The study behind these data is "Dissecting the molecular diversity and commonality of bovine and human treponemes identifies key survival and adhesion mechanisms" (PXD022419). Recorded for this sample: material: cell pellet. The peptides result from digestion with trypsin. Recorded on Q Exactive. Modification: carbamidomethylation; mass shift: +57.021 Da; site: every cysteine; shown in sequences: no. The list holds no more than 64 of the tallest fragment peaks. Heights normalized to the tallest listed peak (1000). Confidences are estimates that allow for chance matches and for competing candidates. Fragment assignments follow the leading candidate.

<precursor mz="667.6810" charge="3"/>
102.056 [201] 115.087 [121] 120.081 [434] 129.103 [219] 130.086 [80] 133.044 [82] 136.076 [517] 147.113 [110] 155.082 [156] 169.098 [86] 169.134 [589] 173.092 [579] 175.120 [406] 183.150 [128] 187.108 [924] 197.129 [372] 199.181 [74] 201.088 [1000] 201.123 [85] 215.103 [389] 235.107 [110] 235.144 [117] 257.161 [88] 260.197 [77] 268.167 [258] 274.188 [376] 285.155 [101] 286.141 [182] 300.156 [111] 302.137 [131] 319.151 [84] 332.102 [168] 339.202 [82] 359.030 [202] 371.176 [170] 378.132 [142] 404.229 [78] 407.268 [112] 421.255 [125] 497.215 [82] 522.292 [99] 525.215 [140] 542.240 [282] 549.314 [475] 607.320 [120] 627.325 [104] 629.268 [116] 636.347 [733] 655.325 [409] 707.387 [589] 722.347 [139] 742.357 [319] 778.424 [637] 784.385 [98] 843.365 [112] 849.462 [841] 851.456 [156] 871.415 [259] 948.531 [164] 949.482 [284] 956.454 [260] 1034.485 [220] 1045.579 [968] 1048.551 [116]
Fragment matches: 1045.58 y11, 187.11 a2, 849.46 y9, 636.35 y6, 778.42 y8, 169.13 int(PV-28), 707.39 y7, 549.31 y5, 120.08 imm. F, 655.33 int(PLCGNI), 175.12 y1, 215.10 b2, 274.19 y2, 197.13 int(PV), 542.24 int(PLCGN), 956.45 b9, 268.17 int(PVA), 371.18 int(PLC), 332.10 int(CGN), 948.53 y10, 302.14 b3, 421.26 y3, 843.37 b8, 285.16 int(GNI), 257.16 y2-17, 339.20 int(PVAA), 133.04 imm. C(cam), 404.23 y3-17
Putative peptide: DVSPLCGNIPVAAASGAFVR
Posterior probability: 99%
Alternatives: -
Modifications: only the fixed ones | Precursor error: +3.1 ppm | Matched intensity: 60% | Order not fixed by the main ion series: D1-V2, P4-N8, G16-A17
Apparently also in the isolation window: AEVYSFDDFLK (2+, m/z 667.32): 147.11 y1, 201.09 b2, 260.20 y2, 300.16 b3, 407.27 y3, 522.29 y4, 784.39 y6, 1034.49 y8